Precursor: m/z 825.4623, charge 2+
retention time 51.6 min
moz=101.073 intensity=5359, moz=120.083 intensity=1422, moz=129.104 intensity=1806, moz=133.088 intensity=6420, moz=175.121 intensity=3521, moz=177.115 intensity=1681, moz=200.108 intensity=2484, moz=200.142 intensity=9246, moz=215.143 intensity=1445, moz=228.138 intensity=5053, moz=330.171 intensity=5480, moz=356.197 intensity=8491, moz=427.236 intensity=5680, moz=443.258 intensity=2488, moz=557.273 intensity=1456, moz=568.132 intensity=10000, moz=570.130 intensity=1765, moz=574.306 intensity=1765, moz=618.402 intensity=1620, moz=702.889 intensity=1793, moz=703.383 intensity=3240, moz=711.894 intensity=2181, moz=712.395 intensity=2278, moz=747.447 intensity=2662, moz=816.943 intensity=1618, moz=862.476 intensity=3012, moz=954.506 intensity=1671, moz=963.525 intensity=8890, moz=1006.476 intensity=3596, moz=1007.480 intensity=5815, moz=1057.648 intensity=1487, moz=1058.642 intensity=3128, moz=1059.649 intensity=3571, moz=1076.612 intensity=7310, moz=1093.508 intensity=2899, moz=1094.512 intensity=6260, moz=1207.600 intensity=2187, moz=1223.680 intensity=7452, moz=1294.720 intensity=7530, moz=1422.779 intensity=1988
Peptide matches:
#1 NLQAFLTDETLTKR - very strong
Mods: none
Formula: C72H120N20O24
Theoretical neutral mass: 1648.8784 Da
Bond coverage: 9 of 13
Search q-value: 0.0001
Species: Brochothrix thermosphacta
Precursor neutral mass: 1648.910 Da
Stretches of unproven order: N1-L2, T10-K13
Ions assigned:
moz=101.073 intensity=5359 annotation=immonium Q, moz=120.083 intensity=1422 annotation=immonium F, moz=129.104 intensity=1806 annotation=n/a, moz=133.088 intensity=6420 annotation=n/a, moz=175.121 intensity=3521 annotation=y1+, moz=177.115 intensity=1681 annotation=n/a, moz=200.108 intensity=2484 annotation=QA internal, moz=200.142 intensity=9246 annotation=a2+, moz=215.143 intensity=1445 annotation=LT internal, moz=228.138 intensity=5053 annotation=b2+, moz=330.171 intensity=5480 annotation=LTD internal, moz=356.197 intensity=8491 annotation=b3+, moz=427.236 intensity=5680 annotation=b4+, moz=443.258 intensity=2488 annotation=n/a, moz=557.273 intensity=1456 annotation=n/a, moz=568.132 intensity=10000 annotation=n/a, moz=570.130 intensity=1765 annotation=n/a, moz=574.306 intensity=1765 annotation=b5+, moz=618.402 intensity=1620 annotation=y5+, moz=702.889 intensity=1793 annotation=y12-H2O++, moz=703.383 intensity=3240 annotation=y12-NH3++, moz=711.894 intensity=2181 annotation=y12++, moz=712.395 intensity=2278 annotation=y12++ isotope, moz=747.447 intensity=2662 annotation=y6+, moz=816.943 intensity=1618 annotation=p-NH3++, moz=862.476 intensity=3012 annotation=y7+, moz=954.506 intensity=1671 annotation=n/a, moz=963.525 intensity=8890 annotation=y8+, moz=1006.476 intensity=3596 annotation=n/a, moz=1007.480 intensity=5815 annotation=n/a, moz=1057.648 intensity=1487 annotation=n/a, moz=1058.642 intensity=3128 annotation=n/a, moz=1059.649 intensity=3571 annotation=n/a, moz=1076.612 intensity=7310 annotation=y9+, moz=1093.508 intensity=2899 annotation=n/a, moz=1094.512 intensity=6260 annotation=n/a, moz=1207.600 intensity=2187 annotation=n/a, moz=1223.680 intensity=7452 annotation=y10+, moz=1294.720 intensity=7530 annotation=y11+, moz=1422.779 intensity=1988 annotation=y12+

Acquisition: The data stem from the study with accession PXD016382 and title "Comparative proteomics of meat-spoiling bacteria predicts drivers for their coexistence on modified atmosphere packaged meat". Sample conditions: material: bacterial cells; medium: meat simulation medium; time: exponential growth phase. Digestion enzyme: trypsin. The mass spectrometer used was Q Exactive HF-X, with HCD as the fragmentation method.